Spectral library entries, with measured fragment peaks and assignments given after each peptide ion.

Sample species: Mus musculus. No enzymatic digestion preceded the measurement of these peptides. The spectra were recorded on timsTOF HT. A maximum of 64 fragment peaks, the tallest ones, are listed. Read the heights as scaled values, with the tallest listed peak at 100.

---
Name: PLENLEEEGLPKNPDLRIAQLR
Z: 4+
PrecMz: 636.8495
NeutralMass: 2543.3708
ms2:
  327.13: 7  # int. NPD
  399.24: 6  # y10+++
  435.29: 92  # y7++
  435.78: 7
  439.27: 6
  454.23: 12  # b4+
  472.32: 7
  474.28: 17  # y12+++
  474.95: 13
  507.25: 6
  511.98: 8  # y13+++
  512.66: 6
  522.32: 6
  541.32: 10  # y9++
  541.83: 8
  544.04: 6
  552.28: 21  # int. PKNPD
  574.00: 7  # y15+++
  598.85: 7
  603.86: 6
  604.34: 8
  608.58: 7
  615.26: 7
  617.03: 16  # y16+++
  617.35: 10
  621.62: 6
  623.77: 7
  631.01: 6
  632.35: 16  # precursor-H2O++++
  634.19: 6
  643.46: 6
  648.35: 8
  660.03: 11  # y17+++
  662.90: 11
  673.43: 6
  684.92: 7
  696.35: 6  # b6+
  697.72: 13  # y18+++
  702.41: 8  # y12-NH3++
  710.92: 100  # y12++
  714.30: 8
  730.39: 6
  735.73: 18  # y19+++
  736.40: 8
  767.42: 7
  768.47: 6
  773.41: 10
  778.75: 29  # y20+++
  795.97: 20  # y14++
  795.99: 8
  796.47: 26  # y14++ 13C
  816.44: 18  # y21+++
  825.39: 6  # b7+
  870.57: 7
  907.84: 6
  911.94: 6
  916.50: 8  # y16-NH3++
  925.02: 9  # y16++
  925.54: 6
  974.87: 7
  989.54: 16  # y17++
  990.03: 11
  1011.46: 9  # b9+
  1051.59: 6
Certainty: 99%

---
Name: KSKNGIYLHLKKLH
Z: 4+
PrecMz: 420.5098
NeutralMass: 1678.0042
ms2:
  213.12: 31
  223.16: 32
  239.15: 20
  252.15: 26
  269.16: 34  # y2+
  283.21: 22
  284.14: 25
  292.18: 34
  300.70: 30
  310.18: 30
  323.16: 19
  344.23: 22  # b3+
  350.62: 28
  365.75: 26
  382.23: 23
  387.21: 19
  388.25: 46  # y6++
  388.75: 20
  392.19: 19
  397.26: 19  # y3+
  398.26: 26
  398.27: 26
  412.30: 25
  414.21: 61  # int. YLH
  425.25: 40
  455.26: 26
  455.27: 20
  455.28: 26
  455.37: 25
  457.26: 25
  472.29: 51
  483.37: 20  # int. LKKL
  491.31: 20
  492.21: 29
  507.34: 23  # y4-H2O+
  512.78: 48  # b9-NH3++
  517.82: 33  # y8-NH3++
  518.65: 24
  525.35: 62  # y4+
  526.32: 27  # y8++
  526.85: 35
  527.30: 21
  527.32: 30
  532.31: 19
  546.82: 22
  600.32: 34
  611.37: 23  # y10++
  620.42: 40
  638.43: 19
  638.44: 100  # y5+
  641.39: 24
  668.40: 26  # y11++
  669.41: 55
  715.50: 20
  734.42: 30
  735.51: 22
  748.43: 21
  748.44: 46
  775.50: 75  # y6+
  776.50: 34
  791.43: 26  # b7+
  878.56: 21
  904.51: 19
  904.53: 20  # b8+
Certainty: 99%

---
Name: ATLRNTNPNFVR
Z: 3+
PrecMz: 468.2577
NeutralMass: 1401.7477
ms2:
  235.63: 6
  274.19: 8  # y2+
  303.61: 6
  308.16: 6  # y5-NH3++
  319.17: 5
  319.67: 6
  321.87: 7
  325.67: 6
  342.74: 7
  356.68: 21
  390.56: 6
  402.18: 6
  405.89: 7
  421.25: 14  # y3+
  421.28: 5
  442.28: 8  # b4+
  455.03: 7
  485.28: 5  # int. TLRN
  501.25: 11
  503.31: 7
  515.88: 6
  518.28: 6  # y4-NH3+
  528.33: 6  # a5+
  535.30: 44  # y4+
  537.30: 8
  546.27: 23
  551.28: 6
  554.31: 7
  556.33: 12  # b5+
  559.80: 7
  571.34: 6
  573.35: 6
  575.31: 5
  586.33: 10
  590.30: 6
  599.33: 11
  607.33: 10  # y10-NH3++
  611.37: 6
  611.77: 6
  615.33: 9  # y5-NH3+
  615.83: 12
  615.84: 36  # y10++
  625.82: 6
  629.37: 15  # a6+
  632.35: 100  # y5+
  632.38: 7
  633.37: 6
  639.36: 12  # b6-H2O+
  649.34: 6
  657.37: 20  # b6+
  657.85: 5  # y11-NH3++
  658.35: 6
  658.38: 14
  666.86: 14
  674.39: 10
  699.39: 5
  700.37: 9
  727.39: 6
  743.41: 15
  746.40: 6  # y6+
  755.39: 7
  757.37: 6
  771.41: 61  # b7+
  771.43: 7
Certainty: 99%